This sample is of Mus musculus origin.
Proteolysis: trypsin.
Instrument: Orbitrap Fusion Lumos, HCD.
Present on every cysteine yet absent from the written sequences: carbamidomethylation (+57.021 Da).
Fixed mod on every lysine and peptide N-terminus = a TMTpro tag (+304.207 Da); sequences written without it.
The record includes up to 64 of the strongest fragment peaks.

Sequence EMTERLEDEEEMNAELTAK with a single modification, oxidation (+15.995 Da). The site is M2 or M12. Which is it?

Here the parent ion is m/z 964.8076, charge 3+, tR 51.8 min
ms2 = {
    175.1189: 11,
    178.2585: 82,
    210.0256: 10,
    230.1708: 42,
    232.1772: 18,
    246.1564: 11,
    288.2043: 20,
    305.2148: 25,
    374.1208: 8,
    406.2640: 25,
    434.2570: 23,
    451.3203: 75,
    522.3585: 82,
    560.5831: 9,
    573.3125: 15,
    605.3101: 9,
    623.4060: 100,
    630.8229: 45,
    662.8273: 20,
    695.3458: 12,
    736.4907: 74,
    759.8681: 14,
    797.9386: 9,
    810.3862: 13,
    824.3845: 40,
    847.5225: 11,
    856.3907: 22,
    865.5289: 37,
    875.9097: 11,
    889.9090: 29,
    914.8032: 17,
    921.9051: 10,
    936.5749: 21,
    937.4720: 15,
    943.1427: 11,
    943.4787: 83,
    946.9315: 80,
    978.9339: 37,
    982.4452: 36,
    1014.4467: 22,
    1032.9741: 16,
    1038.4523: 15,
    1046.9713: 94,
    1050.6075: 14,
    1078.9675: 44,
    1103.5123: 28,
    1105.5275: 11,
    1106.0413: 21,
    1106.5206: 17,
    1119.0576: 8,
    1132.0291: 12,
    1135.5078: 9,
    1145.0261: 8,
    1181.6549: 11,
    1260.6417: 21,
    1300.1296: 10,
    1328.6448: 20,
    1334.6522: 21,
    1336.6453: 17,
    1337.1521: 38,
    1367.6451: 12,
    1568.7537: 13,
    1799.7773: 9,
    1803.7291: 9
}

M2 is the modified position, so the peptide reads EM(ox)TERLEDEEEMNAELTAK. There is a fit between b8^2 at 662.8273, b11^2 at 856.3907 and y16^2 at 1106.0413 and M2, and none between b8^2 at 662.8273, b11^2 at 856.3907 and y16^2 at 1106.0413 and M12.

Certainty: very high, 99%
Ions assigned: 305.21 is tag ion, 374.12 is int. EDE, 406.26 is a1, 434.26 is b1, 451.32 is y1, 522.36 is y2, 605.31 is b7^2, 623.41 is y3, 662.83 is b8^2, 736.49 is y4, 847.52 is y5-18, 856.39 is b11^2, 865.53 is y5, 921.91 is b12^2, 936.57 is y6, 943.48 is parent-64^3, 978.93 is b13^2, 1014.45 is b14^2, 1050.61 is y7, 1078.97 is b15^2, 1106.04 is y16^2, 1135.51 is b16^2, 1181.65 is y8, 1260.64 is b8-64